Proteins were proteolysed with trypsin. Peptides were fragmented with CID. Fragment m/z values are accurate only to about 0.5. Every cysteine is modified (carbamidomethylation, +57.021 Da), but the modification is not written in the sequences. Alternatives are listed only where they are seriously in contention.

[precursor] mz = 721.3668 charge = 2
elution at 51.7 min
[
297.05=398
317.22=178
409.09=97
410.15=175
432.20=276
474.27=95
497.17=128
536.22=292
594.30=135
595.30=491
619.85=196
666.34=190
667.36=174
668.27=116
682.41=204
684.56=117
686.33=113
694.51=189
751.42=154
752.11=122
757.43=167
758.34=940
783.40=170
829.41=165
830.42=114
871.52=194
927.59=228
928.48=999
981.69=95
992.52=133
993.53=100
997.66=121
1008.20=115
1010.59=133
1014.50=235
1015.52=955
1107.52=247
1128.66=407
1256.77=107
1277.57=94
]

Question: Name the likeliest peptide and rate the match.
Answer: QGQLSGLYYDGLK [99%]

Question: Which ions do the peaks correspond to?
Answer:
- b(3)-NH3, 297.05
- y(3), 317.22
- b(4)-NH3, 410.15
- y(4), 432.20
- b(5)-NH3, 497.17
- y(5), 595.30
- y(11)-H2O²⁺, 619.85
- b(7)-H2O, 666.34
- y(6), 758.34
- b(8)-H2O, 829.41
- y(7), 871.52
- y(8), 928.48
- b(9)-H2O, 992.52
- b(9)-H2O+i, 993.53
- b(9), 1010.59
- y(9), 1015.52
- b(10)-H2O, 1107.52
- y(10), 1128.66
- y(11), 1256.77
- b(12)-H2O, 1277.57